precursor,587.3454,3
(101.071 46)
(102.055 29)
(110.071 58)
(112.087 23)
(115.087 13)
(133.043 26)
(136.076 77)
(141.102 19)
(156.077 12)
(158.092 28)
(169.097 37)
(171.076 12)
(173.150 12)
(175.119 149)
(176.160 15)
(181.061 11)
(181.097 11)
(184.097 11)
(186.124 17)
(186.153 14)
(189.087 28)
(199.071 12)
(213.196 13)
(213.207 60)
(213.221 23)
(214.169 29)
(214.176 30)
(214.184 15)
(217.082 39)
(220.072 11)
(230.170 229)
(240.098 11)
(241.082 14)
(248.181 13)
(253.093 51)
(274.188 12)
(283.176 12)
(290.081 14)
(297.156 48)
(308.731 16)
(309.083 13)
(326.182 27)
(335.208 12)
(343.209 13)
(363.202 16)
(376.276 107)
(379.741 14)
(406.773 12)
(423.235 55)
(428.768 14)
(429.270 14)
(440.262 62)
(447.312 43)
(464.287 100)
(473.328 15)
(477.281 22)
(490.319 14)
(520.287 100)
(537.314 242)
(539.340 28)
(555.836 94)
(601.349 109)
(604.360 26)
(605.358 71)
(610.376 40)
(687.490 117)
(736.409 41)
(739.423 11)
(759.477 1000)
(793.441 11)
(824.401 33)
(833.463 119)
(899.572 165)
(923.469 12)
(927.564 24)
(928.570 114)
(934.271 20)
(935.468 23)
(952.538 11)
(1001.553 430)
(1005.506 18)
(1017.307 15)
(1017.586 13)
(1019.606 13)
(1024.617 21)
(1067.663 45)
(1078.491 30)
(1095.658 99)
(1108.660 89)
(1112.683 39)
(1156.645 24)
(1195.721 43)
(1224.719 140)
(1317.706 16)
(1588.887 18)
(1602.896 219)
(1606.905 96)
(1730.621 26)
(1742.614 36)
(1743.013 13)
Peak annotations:
759.477: b3
1001.553: y10
537.314: y5
230.170: whole tag
899.572: a5
175.119: y1
833.463: y8
464.287: b5^2+
520.287: y5-NH3
1095.658: b7
440.262: y4
423.235: y4-NH3
297.156: int PAQ
101.071: immonium Q
1067.663: a7
736.409: y7
169.097: int PA
158.092: y1-NH3
326.182: y3-NH3
927.564: b5
112.087: immonium R-NH3
1024.617: b6
141.102: int PA-CO
363.202: int PPPA
429.270: b4^2+ isotope
428.768: b4^2+
343.209: y3
Match: [TMT6plex]-GK[TMT6plex]DPAPAQPPPAR - very high, 99%
Precursor mass error: -0.2 ppm; Share of listed intensity explained: 56%; Bonds covered: 9 of 12; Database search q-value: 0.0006; Source protein: Microtubule-associated serine/threonine-protein kinase 4 (MAST4, O15021); Position in protein: 2562-2574

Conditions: The origin of the sample is Homo sapiens. Recorded for this sample: material: esophageal biopsy; multiplexed: Barrett's esophagus, paired adjacent normal and non-Barrett's control biopsies. The protease used was trypsin. For these measurements the instrument was Q Exactive HF-X. Fragment peaks have been charge-reduced to 1+ wherever their charge could be determined.